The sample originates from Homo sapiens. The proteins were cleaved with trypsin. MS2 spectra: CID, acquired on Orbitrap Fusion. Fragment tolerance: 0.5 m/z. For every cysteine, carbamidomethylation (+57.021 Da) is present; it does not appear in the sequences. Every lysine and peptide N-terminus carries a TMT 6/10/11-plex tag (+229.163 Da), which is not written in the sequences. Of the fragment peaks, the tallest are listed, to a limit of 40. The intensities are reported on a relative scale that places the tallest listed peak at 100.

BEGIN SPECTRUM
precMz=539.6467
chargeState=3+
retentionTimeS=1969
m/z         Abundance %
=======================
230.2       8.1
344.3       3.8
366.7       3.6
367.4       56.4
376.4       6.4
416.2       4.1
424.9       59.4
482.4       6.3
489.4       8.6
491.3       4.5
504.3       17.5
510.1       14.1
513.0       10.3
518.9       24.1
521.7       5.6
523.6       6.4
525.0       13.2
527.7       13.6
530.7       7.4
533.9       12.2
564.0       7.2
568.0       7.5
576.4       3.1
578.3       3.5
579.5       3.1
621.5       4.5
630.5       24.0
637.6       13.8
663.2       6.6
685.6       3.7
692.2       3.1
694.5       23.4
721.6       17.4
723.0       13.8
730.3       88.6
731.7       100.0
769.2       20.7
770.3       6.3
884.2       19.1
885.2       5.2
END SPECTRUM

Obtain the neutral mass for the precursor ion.
Applying (m/z − 1.00728) × 3 yields 1615.918 Da.

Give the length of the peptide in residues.
Residue count: 7.

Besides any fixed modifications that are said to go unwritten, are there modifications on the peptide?
Nope.

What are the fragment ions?
- y2++, 367.4
- y3++, 424.9
- y4++, 482.4
- y5++, 564.0
- y6++, 637.6
- b1, 344.3
- b2, 491.3
- b4, 769.2
- b5, 884.2
- b6++, 621.5
- precursor-H2O+++, 533.9
- b4 13C, 770.3
- b5 13C, 885.2

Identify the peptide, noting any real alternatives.
NFYDDKK (secure, 99%)